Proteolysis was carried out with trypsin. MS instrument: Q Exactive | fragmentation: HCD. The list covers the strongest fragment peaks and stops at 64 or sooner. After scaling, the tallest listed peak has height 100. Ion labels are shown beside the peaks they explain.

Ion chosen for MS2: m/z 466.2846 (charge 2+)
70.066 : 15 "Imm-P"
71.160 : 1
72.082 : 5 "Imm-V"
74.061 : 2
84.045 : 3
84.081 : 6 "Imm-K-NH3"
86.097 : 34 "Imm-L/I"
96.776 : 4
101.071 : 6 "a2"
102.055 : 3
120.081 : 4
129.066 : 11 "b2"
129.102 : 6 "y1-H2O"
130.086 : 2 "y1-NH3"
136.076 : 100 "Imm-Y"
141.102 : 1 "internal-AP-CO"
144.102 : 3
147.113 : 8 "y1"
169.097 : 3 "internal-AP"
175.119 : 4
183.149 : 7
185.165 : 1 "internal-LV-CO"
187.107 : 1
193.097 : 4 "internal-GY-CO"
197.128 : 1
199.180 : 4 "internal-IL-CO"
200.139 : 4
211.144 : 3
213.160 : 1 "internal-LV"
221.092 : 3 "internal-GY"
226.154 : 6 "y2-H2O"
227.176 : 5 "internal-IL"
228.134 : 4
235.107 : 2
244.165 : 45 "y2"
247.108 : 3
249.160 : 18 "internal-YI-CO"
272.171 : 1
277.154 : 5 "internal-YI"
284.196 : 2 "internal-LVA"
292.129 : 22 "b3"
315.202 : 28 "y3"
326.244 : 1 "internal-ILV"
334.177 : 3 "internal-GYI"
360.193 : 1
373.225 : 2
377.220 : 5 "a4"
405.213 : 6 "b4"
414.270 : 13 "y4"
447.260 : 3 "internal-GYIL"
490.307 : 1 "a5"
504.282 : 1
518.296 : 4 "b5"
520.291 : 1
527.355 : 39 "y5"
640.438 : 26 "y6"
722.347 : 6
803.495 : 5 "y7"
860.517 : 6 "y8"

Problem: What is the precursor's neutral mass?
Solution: 930.555 Da, found by subtracting 1.00728 from the m/z and multiplying the difference by 2.

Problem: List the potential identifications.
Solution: AGYILVAPK
Reliability: 99%

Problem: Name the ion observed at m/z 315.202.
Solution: Ion: y3. m/z: 315.202. Corresponds to the last 3 residues (APK), charge 1+.

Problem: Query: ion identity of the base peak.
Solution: The signal at m/z 136.076 corresponds to Imm-Y, namely the immonium ion of tyrosine.

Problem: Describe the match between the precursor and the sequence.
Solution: Theoretical m/z = 466.2842, thus error = +0.9 ppm.